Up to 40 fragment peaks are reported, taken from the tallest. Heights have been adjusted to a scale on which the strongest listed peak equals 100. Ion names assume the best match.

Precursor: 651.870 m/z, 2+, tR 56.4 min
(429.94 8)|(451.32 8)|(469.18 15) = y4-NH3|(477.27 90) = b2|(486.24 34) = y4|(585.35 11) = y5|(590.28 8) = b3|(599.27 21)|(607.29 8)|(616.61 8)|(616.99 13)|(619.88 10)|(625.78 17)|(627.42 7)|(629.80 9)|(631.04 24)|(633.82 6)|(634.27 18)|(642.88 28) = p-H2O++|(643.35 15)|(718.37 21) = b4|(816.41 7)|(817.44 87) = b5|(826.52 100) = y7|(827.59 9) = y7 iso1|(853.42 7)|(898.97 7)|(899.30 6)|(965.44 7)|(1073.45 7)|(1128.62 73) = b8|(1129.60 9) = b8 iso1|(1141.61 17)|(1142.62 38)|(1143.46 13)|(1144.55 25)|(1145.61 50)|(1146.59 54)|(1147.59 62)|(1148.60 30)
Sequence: [TMTpro]-GDLQVPVDR
Match confidence: firm, 99%
Modified residues: a TMTpro tag on the N-terminus
Backbone bonds with an ion: 5 of 8
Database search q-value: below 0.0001
Organism: Streptomyces formicae
Measured neutral mass: 1301.725 Da

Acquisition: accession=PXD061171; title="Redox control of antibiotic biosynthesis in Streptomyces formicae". Sampled organism(s): Streptomyces formicae. Sample conditions: material: whole-cell biomass; medium: SFM agar; time: 5 days growth. Enzyme used for proteolysis: trypsin. Precursors were fragmented using CID; instrument: Orbitrap Eclipse. The fragment scans are low resolution (about ±0.5 m/z).